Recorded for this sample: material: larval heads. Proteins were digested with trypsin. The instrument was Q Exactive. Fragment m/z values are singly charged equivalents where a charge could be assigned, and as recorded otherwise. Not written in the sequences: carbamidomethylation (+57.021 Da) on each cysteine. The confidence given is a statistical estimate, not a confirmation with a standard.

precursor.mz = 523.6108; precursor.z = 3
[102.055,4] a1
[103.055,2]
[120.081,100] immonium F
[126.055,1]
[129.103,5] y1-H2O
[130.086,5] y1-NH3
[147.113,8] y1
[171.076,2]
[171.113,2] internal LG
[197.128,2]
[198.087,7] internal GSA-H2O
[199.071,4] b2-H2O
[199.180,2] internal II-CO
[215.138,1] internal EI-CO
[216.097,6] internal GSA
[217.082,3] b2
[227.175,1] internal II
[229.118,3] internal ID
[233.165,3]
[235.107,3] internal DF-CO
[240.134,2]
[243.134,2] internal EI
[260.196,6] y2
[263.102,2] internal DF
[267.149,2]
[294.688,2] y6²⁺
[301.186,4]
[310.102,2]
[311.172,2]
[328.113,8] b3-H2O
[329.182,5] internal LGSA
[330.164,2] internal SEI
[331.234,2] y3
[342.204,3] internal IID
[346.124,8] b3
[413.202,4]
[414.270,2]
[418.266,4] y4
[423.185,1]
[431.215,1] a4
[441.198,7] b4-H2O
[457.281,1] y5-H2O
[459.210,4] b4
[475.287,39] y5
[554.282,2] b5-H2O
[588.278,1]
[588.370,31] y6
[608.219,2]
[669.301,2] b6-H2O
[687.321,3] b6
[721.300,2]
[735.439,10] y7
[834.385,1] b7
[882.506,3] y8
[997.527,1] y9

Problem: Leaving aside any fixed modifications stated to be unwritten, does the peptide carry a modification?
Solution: No, none.

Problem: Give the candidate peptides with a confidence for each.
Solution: ESEIIDFFLGSALK, probability 0.99

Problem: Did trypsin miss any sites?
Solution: No, none.

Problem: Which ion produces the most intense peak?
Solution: The peak at m/z 120.081 is immonium F: the immonium ion of phenylalanine.

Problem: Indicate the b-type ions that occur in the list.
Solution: b2, b3, b4, b6 and b7.

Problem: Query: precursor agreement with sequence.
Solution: Theoretical m/z 523.6117; mass error -1.8 ppm.